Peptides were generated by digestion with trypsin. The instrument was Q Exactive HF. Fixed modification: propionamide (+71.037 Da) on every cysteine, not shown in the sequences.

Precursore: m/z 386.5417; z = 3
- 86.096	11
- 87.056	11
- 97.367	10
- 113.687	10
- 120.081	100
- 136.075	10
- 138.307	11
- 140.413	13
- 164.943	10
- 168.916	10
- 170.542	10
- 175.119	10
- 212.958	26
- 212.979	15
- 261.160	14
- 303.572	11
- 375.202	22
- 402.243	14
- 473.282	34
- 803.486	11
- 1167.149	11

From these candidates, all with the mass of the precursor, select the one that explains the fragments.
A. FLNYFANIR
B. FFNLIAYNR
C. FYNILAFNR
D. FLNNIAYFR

Best fit: A
b and y ions matched in the spectrum: 5 for A, 1 for B, 1 for C and 3 for D.

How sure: 99%
Assigned peaks:
86.096	imm L/I
87.056	imm N
120.081	imm F
136.075	imm Y
175.119	y1+
261.160	b2+
375.202	b3+
402.243	y3+
473.282	y4+